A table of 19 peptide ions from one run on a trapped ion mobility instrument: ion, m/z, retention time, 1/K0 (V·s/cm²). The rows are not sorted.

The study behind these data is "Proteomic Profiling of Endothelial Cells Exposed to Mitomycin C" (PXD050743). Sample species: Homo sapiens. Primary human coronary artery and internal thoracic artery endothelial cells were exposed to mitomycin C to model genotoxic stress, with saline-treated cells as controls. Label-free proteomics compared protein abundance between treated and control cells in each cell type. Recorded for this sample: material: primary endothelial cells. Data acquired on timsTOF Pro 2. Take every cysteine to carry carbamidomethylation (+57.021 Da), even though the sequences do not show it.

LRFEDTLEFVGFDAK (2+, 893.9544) RT 53.4 min; 1/K0 = 1.097
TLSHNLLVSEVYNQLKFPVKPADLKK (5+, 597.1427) RT 49.8 min; 1/K0 = 0.846
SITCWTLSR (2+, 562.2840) RT 29.5 min; 1/K0 = 0.852
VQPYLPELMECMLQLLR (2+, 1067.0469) RT 64.3 min; 1/K0 = 1.174
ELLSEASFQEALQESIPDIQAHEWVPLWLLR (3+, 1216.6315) RT 63.7 min; 1/K0 = 1.135
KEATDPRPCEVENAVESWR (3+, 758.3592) RT 28.6 min; 1/K0 = 0.915
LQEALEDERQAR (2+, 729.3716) RT 10.4 min; 1/K0 = 0.986
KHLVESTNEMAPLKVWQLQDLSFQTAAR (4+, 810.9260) RT 50.9 min; 1/K0 = 0.988
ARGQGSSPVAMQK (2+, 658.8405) RT 7.8 min; 1/K0 = 0.932
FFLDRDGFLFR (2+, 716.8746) RT 53.3 min; 1/K0 = 0.980
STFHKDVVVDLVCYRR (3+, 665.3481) RT 27.5 min; 1/K0 = 0.903
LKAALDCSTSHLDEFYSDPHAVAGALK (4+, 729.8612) RT 37.4 min; 1/K0 = 0.981
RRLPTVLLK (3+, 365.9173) RT 18.4 min; 1/K0 = 0.722
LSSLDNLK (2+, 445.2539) RT 18.1 min; 1/K0 = 0.782
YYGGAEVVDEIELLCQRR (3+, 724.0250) RT 51.6 min; 1/K0 = 0.951
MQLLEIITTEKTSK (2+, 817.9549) RT 43.9 min; 1/K0 = 1.077
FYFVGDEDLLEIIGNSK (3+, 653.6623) RT 61.5 min; 1/K0 = 0.906
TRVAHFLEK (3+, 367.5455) RT 11.2 min; 1/K0 = 0.706
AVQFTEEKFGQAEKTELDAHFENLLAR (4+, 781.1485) RT 46.0 min; 1/K0 = 1.008